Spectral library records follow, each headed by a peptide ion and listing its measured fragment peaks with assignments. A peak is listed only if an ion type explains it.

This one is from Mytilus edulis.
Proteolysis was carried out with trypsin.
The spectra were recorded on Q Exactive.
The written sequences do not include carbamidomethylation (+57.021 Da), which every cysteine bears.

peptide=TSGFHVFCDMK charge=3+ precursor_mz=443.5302
mz 104.053 intensity 168 [immonium M];
mz 110.071 intensity 852 [immonium H];
mz 120.081 intensity 1000 [immonium F];
mz 129.102 intensity 756 [y1-18];
mz 130.086 intensity 414 [y1-17];
mz 147.112 intensity 561 [y1];
mz 161.092 intensity 226 [a2];
mz 278.153 intensity 343 [y2];
mz 342.156 intensity 144 [GFH internal];
mz 423.133 intensity 128 [FCD internal];
mz 553.208 intensity 146 [y4];
mz 700.278 intensity 200 [y5];
mz 799.341 intensity 169 [y6]
Confidence: firm

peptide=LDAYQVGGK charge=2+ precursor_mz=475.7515
mz 72.081 intensity 44 [immonium V];
mz 84.045 intensity 36 [immonium Q-17];
mz 84.081 intensity 86 [immonium K-17];
mz 86.097 intensity 1000 [immonium L/I];
mz 101.071 intensity 69 [immonium Q];
mz 129.102 intensity 152 [y1-18];
mz 130.086 intensity 39 [y1-17];
mz 136.076 intensity 152 [immonium Y];
mz 147.113 intensity 77 [y1];
mz 201.124 intensity 232 [a2];
mz 204.134 intensity 53 [y2];
mz 207.112 intensity 53 [AY-28 internal];
mz 229.118 intensity 316 [b2];
mz 235.107 intensity 35 [AY internal];
mz 261.155 intensity 315 [y3];
mz 292.129 intensity 95 [YQ internal];
mz 300.156 intensity 21 [b3];
mz 350.133 intensity 21 [DAY internal];
mz 360.223 intensity 228 [y4];
mz 363.165 intensity 74 [AYQ internal];
mz 471.256 intensity 111 [y5-17];
mz 478.193 intensity 57 [DAYQ internal];
mz 488.281 intensity 75 [y5];
mz 651.346 intensity 130 [y6];
mz 722.382 intensity 226 [y7];
mz 837.411 intensity 187 [y8]
Confidence: firm

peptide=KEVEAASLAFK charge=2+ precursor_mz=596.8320
mz 84.045 intensity 107 [immonium E-18];
mz 84.081 intensity 914 [immonium K-17];
mz 86.097 intensity 557 [immonium L/I];
mz 102.055 intensity 104 [immonium E];
mz 120.081 intensity 260 [immonium F];
mz 129.102 intensity 1000 [y1-18];
mz 130.086 intensity 154 [y1-17];
mz 147.112 intensity 278 [y1];
mz 240.134 intensity 231 [b2-18];
mz 258.144 intensity 122 [b2];
mz 294.180 intensity 112 [y2];
mz 365.216 intensity 101 [y3];
mz 565.331 intensity 73 [y5];
mz 707.412 intensity 104 [y7];
mz 836.451 intensity 214 [y8];
mz 935.519 intensity 265 [y9];
mz 1064.558 intensity 200 [y10]
Confidence: firm

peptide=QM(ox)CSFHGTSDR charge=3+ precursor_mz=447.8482
mz 101.071 intensity 177 [a1];
mz 110.071 intensity 1000 [immonium H];
mz 120.081 intensity 307 [immonium F];
mz 133.043 intensity 90 [immonium C(cam)];
mz 158.092 intensity 75 [y1-17];
mz 175.118 intensity 769 [y1];
mz 336.654 intensity 356 [y6^2];
mz 478.229 intensity 217 [y4];
mz 533.723 intensity 187 [y9^2];
mz 535.247 intensity 745 [y5];
mz 672.308 intensity 213 [y6]
Confidence: firm